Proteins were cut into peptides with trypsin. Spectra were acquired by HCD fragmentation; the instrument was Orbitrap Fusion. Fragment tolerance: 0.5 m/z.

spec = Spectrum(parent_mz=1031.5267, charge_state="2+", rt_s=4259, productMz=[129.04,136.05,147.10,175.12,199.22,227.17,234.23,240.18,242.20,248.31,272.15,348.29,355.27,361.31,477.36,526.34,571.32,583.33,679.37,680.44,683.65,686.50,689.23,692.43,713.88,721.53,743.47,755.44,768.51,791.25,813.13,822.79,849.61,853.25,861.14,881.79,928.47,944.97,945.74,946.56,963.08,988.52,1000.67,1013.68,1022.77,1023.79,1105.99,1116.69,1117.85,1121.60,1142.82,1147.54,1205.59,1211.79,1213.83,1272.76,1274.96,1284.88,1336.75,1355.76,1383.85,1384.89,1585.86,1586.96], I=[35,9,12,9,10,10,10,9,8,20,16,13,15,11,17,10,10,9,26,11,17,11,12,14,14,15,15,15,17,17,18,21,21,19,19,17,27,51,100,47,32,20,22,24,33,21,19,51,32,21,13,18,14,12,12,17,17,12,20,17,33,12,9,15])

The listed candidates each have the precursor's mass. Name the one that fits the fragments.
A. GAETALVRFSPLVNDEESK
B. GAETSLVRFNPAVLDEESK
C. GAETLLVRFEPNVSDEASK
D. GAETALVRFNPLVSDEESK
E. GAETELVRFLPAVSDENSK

GAETELVRFLPAVSDENSK (E). Number of matched b and y ions: 6 for A, 3 for B, 8 for C, 5 for D and 14 for E.

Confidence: high
Peaks accounted for: 1116.69 (b10), 946.56 (y9), 129.04 (b2), 1022.77 (precursor-H2O++), 1383.85 (b13), 1117.85 (b10 isotope), 928.47 (y9-H2O), 679.37 (y6), 849.61 (y8), 477.36 (y4), 692.43 (b13++), 348.29 (y3), 1213.83 (b11), 1384.89 (b13 isotope), 147.10 (y1), 1284.88 (b12), 680.44 (y6 isotope), 234.23 (y2), 583.33 (b6-H2O), 1585.86 (b15), 240.18 (b3-H2O)